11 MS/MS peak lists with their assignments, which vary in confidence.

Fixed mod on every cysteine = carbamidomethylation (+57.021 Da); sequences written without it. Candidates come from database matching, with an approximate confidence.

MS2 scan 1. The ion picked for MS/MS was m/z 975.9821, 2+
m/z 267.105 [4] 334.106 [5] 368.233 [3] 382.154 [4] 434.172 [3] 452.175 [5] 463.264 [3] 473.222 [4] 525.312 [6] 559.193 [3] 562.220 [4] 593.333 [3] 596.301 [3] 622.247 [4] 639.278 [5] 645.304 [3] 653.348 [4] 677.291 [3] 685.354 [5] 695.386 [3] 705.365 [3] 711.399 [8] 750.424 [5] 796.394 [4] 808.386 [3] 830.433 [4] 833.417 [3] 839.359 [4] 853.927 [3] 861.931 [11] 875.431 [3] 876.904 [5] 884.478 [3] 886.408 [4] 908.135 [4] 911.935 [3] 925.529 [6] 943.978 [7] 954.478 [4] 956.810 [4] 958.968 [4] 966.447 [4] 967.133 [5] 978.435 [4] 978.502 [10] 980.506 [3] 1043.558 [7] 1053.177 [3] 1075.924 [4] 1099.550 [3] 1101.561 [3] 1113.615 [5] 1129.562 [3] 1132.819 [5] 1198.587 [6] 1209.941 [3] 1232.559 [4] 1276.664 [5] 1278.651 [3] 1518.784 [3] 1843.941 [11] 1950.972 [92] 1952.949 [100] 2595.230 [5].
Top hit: VEGM(ox)EIYSTTLWHLQK
Probability correct: 90%
Molecular formula: C88H135N21O27S; Calculated mass: 1949.9557 Da; Measured neutral mass: 1949.950 Da
Peak identities:
525.31,y4
711.40,y5
925.53,y7
1113.62,y9
1276.66,y10
695.39,y11++
1518.78,y12
833.42,y13++
861.93,y14++
562.22,b5
1950.97,p

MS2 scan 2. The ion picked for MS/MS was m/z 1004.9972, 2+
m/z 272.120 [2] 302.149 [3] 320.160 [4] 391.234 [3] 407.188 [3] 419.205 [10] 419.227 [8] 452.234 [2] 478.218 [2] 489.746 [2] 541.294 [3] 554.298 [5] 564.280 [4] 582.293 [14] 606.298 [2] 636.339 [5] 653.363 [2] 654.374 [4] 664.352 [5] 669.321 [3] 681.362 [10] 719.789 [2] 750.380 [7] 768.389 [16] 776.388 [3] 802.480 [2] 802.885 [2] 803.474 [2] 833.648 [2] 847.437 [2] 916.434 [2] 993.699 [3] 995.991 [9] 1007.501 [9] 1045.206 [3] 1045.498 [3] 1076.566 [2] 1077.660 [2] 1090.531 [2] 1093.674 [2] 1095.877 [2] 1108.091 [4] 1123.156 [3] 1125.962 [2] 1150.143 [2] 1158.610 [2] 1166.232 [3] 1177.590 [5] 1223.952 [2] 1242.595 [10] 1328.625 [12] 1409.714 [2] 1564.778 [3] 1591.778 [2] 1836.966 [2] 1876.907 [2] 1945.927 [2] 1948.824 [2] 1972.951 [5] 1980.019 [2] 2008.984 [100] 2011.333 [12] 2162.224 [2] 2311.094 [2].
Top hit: ATFVYVSPGTAYYGIPM(ox)R
Probability correct: 90%
Molecular formula: C94H137N21O26S; Calculated mass: 2007.9764 Da; Measured neutral mass: 2007.980 Da
Peak identities:
419.21,y3
1328.63,y12
320.16,b3
419.23,b4
582.29,b5
681.36,b6
768.39,b7
1177.59,y11-CH4SO
302.15,b3-H2O
564.28,b5-H2O
750.38,b7-H2O
847.44,b8-H2O
391.23,a4
554.30,a5
653.36,a6
995.99,p-H2O++
2008.98,p

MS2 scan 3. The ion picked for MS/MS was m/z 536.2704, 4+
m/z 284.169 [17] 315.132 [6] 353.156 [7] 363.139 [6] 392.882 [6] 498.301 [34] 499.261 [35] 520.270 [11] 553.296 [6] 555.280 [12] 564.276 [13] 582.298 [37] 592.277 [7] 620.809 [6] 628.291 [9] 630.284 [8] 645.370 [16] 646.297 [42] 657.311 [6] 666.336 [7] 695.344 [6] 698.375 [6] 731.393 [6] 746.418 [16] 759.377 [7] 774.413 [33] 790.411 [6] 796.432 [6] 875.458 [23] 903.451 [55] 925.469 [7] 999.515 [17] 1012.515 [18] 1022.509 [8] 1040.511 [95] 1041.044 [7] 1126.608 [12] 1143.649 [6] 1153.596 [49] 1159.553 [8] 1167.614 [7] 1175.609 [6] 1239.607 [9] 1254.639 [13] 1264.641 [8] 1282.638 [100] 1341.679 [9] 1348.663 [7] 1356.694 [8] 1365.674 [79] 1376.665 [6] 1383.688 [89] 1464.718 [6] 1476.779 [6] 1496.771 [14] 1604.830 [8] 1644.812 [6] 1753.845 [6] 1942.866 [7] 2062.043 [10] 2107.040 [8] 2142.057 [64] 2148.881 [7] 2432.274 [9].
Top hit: LRLDFEEHLETLM(ox)SQHK
Probability correct: 99%
Molecular formula: C93H148N26O30S; Calculated mass: 2141.0575 Da; Measured neutral mass: 2141.052 Da
Peak identities:
284.17,y2
499.26,y4
646.30,y5
759.38,y6
1239.61,y10
498.30,b4
645.37,b5
774.41,b6
903.45,b7
1040.51,b8
1153.60,b9
1282.64,b10
1383.69,b11
1496.77,b12
582.30,y5-CH4SO
628.29,y5-H2O
796.43,y7-CH4SO
925.47,y8-CH4SO
1175.61,y10-CH4SO
1022.51,b8-H2O
1264.64,b10-H2O
1365.67,b11-H2O
746.42,a6
875.46,a7
1012.52,a8
1254.64,a10
520.27,p-CH4SO++++
2142.06,p
353.16,int SQH

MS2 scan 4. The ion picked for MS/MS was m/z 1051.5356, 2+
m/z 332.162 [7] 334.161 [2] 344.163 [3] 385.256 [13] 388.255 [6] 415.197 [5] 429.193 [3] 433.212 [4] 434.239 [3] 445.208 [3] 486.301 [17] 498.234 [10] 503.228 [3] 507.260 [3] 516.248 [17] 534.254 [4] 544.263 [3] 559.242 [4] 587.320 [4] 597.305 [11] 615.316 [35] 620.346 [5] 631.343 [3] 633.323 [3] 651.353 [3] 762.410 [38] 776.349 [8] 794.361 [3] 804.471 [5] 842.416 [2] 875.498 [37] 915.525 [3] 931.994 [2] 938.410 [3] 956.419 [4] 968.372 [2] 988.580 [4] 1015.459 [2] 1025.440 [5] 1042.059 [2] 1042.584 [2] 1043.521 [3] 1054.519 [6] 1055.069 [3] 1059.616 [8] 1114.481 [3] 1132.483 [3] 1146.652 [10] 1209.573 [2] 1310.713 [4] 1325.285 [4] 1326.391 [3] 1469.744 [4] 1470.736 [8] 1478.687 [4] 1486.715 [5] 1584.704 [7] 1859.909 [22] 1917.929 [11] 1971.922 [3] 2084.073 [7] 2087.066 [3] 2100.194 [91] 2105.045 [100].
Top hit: ALM(ox)TTVCYSAIIFETPLR
Probability correct: 99%
Molecular formula: C94H152N22O28S2; Calculated mass: 2101.0588 Da; Measured neutral mass: 2101.057 Da
Peak identities:
385.26,y3
486.30,y4
762.41,y6
875.50,y7
988.58,y8
1059.62,y9
1146.65,y10
1469.74,y12
1917.93,y16
332.16,b3
433.21,b4
534.25,b5
633.32,b6
956.42,b8
1114.48,b10
1042.58,y9-NH3
415.20,b4-H2O
516.25,b5-H2O
615.32,b6-H2O
938.41,b8-H2O
1025.44,b9-H2O
1209.57,b11-H2O

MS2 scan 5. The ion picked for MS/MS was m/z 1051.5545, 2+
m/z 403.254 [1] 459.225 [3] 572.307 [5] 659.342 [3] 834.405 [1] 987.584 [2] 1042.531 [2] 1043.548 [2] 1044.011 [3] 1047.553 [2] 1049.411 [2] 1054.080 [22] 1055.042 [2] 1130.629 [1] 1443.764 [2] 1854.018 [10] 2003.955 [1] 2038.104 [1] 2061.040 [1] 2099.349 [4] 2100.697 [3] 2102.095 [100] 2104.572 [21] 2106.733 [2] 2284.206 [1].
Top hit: TM(ox)PILSPGNTQTLTELELK
Probability correct: 60%
Measured neutral mass: 2101.094 Da
Peak identities:
1443.76,y13
1854.02,y17
459.23,b4
572.31,b5
659.34,b6
2102.10,p

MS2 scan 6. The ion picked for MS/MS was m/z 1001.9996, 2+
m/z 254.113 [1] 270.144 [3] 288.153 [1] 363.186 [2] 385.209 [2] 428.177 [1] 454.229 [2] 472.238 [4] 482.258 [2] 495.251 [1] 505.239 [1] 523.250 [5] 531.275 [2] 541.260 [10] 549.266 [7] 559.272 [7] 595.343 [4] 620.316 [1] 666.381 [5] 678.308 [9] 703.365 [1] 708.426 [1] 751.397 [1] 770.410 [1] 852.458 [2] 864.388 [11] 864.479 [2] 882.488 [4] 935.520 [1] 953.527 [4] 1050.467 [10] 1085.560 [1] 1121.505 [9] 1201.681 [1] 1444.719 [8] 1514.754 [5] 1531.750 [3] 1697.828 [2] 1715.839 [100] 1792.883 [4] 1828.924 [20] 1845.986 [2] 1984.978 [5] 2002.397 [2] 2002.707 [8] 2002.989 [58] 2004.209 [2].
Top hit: SSLPSSPLLAWWEWDTK
Probability correct: 99%
Molecular formula: C95H135N21O27; Calculated mass: 2001.9836 Da; Measured neutral mass: 2001.985 Da
Peak identities:
363.19,y3
549.27,y4
678.31,y5
864.39,y6
1050.47,y7
1121.51,y8
1444.72,y11
1531.75,y12
1715.84,y14
1828.92,y15
288.15,b3
385.21,b4
472.24,b5
559.27,b6
882.49,b9
953.53,b10
1697.83,y14-H2O
270.14,b3-H2O
454.23,b5-H2O
541.26,b6-H2O
751.40,b8-H2O
864.48,b9-H2O
935.52,b10-H2O
531.28,a6
2002.99,p
482.26,int PSSPL
595.34,int PSSPLL

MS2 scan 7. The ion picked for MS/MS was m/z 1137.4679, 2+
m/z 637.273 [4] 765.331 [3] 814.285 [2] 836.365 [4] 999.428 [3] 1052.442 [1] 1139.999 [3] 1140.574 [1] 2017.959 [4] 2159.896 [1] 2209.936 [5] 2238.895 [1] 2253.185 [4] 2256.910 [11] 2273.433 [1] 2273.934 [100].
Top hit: NGM(ox)NM(ox)SFSFLNYAQSSQCR
Probability correct: 90%
Molecular formula: C93H140N28O33S3; Calculated mass: 2272.9300 Da; Measured neutral mass: 2272.921 Da
Peak identities:
637.27,y5
765.33,y6
836.37,y7
999.43,y8
2159.90,y18
814.29,b7
2273.93,p

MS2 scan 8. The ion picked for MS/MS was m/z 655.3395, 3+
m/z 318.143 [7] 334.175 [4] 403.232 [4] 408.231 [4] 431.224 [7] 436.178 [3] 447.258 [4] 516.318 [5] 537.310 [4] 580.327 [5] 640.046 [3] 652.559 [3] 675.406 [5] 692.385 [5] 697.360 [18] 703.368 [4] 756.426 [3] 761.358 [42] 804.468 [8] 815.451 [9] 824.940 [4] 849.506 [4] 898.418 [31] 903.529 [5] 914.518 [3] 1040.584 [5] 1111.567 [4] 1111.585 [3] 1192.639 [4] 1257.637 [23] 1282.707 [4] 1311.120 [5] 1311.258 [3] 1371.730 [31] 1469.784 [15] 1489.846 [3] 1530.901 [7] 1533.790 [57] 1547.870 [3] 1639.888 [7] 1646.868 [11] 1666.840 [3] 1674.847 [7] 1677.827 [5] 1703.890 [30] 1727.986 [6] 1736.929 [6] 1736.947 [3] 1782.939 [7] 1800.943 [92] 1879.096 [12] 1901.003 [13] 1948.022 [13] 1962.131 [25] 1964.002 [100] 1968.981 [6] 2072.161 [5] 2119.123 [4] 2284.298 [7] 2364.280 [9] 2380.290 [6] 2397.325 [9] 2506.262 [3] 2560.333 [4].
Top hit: YPGIYLFLVHPNEM(ox)VR
Probability correct: 90%
Molecular formula: C93H138N22O23S; Calculated mass: 1963.0026 Da; Measured neutral mass: 1962.997 Da
Peak identities:
761.36,y6
898.42,y7
1257.64,y10
1533.79,y12
1646.87,y13
1703.89,y14
1800.94,y15
318.14,b3
431.22,b4
697.36,y6-CH4SO
1469.78,y12-CH4SO
1639.89,y14-CH4SO
1736.95,y15-CH4SO
1782.94,y15-H2O
1282.71,b11-H2O
403.23,a4
1964.00,p
334.18,int GIY
447.26,int GIYL

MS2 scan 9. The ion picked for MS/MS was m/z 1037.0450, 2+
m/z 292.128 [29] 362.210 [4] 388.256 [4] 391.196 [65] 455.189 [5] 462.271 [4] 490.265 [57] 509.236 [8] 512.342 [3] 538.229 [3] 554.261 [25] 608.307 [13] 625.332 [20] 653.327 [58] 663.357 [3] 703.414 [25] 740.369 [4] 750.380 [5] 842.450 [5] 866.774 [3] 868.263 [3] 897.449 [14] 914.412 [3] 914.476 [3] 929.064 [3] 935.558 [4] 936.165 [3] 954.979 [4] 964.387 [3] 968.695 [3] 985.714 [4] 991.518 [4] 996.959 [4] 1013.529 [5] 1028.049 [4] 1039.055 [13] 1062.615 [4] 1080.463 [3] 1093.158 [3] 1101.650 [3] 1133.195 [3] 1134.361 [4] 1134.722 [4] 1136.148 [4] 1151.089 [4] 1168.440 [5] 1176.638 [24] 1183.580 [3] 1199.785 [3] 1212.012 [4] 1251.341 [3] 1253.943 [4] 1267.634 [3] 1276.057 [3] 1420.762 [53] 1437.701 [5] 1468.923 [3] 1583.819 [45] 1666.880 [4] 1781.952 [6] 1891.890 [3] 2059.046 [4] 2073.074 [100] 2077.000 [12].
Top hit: YQVVYPFPTFQPAFQLK
Probability correct: 99%
Molecular formula: C104H145N21O24; Calculated mass: 2072.0771 Da; Measured neutral mass: 2072.075 Da
Peak identities:
388.26,y3
703.41,y6
1176.64,y10
1420.76,y12
1583.82,y13
1781.95,y15
292.13,b2
391.20,b3
490.27,b4
653.33,b5
750.38,b6
897.45,b7
462.27,a4
625.33,a5
2073.07,p
362.21,int VVY

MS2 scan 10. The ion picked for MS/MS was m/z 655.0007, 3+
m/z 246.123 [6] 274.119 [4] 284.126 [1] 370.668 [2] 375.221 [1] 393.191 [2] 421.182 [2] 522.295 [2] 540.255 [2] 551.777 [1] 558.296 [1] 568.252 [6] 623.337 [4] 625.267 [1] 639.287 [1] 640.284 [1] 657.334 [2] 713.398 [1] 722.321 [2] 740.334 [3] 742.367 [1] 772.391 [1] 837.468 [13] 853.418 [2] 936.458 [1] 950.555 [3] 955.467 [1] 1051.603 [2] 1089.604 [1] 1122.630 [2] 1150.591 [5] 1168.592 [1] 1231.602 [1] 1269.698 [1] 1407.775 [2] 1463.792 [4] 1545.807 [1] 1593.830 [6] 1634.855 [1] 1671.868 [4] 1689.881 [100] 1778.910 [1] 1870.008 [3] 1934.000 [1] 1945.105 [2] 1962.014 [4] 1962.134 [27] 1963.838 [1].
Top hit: SWPEGHFATITLTFIDK
Probability correct: 99%
Molecular formula: C93H135N21O26; Calculated mass: 1961.9887 Da; Measured neutral mass: 1961.980 Da
Peak identities:
375.22,y3
522.30,y4
623.34,y5
837.47,y7
950.56,y8
1051.60,y9
1122.63,y10
1269.70,y11
1463.79,y13
1689.88,y15
274.12,b2
421.18,b7++
1671.87,y15-H2O
246.12,a2
568.25,int PEGHF
639.29,int PEGHFA

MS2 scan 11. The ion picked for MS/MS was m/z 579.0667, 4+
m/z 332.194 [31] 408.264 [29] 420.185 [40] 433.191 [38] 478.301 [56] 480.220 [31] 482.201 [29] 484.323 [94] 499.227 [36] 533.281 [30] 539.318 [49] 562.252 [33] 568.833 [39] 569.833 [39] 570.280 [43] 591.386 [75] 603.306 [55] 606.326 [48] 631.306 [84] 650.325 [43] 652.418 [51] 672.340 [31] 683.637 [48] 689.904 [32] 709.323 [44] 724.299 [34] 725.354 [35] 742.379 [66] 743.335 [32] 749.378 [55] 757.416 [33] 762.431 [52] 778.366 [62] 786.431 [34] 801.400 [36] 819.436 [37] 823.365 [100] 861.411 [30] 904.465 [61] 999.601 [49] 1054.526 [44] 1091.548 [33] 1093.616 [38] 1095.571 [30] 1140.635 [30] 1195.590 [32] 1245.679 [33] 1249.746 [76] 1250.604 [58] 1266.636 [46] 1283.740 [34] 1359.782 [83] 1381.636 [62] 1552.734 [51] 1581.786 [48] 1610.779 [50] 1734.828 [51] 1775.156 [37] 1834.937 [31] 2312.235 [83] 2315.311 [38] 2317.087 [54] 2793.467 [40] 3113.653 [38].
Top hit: VNEHTQNLQIHTGHILAFLK
Probability correct: 90%
Molecular formula: C104H165N31O29; Calculated mass: 2312.2389 Da; Measured neutral mass: 2312.238 Da
Peak identities:
478.30,y4
591.39,y5
999.60,y9
568.83,y10++
1249.75,y11
480.22,b4
709.32,b6
823.37,b7
1359.78,y12-H2O

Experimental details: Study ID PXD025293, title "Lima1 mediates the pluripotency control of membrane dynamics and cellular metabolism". The sample analysed here came from Mus musculus. Digestion enzyme: trypsin. Tandem mass spectra were obtained on timsTOF Pro. Peaks come from MaxQuant's processed lists, in which most multiply charged fragments are given as 1+.